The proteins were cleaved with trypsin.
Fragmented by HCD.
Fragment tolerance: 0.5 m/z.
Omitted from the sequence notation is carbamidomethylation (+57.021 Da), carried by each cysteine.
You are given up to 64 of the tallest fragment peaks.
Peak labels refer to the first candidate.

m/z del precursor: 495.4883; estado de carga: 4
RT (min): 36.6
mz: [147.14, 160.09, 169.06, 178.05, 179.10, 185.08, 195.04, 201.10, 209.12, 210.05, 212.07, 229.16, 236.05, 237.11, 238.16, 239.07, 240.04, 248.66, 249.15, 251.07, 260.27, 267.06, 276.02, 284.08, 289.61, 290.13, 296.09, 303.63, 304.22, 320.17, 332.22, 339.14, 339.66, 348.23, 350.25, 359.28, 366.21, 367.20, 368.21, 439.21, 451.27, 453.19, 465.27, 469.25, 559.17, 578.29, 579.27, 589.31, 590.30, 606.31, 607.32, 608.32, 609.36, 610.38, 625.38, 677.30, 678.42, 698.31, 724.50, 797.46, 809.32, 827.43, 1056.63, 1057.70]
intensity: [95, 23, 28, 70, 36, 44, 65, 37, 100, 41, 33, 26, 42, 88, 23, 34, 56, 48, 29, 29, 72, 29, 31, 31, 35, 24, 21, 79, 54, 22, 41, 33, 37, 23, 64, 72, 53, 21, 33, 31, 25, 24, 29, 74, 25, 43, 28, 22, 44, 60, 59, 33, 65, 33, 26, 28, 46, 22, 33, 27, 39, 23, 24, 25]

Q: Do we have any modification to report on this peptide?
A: No, none.

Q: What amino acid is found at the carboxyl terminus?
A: K, that is, lysine.

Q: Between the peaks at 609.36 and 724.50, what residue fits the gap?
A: The residue mass of aspartate (D) is 115.03, which matches the gap of 115.14.

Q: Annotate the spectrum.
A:
| m/z | ion |
|---|---|
| 147.14 | y1+ |
| 229.16 | a2+ |
| 260.27 | y2+ |
| 348.23 | b6++ |
| 359.28 | y3+ |
| 609.36 | y5+ |
| 610.38 | y5+ isotope |
| 678.42 | y12++ |
| 724.50 | y6+ |
| 1056.63 | y9+ |

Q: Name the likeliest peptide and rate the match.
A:
#1 QQTEHAVEGDCDIHVLK - confident, 99%

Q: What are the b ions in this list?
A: b6.

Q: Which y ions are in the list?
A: y1, y2, y3, y5, y6, y9 and y12.

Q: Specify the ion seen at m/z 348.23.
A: What appears at m/z 348.23 is b6++, namely the first 6 residues (QQTEHA), charge 2+.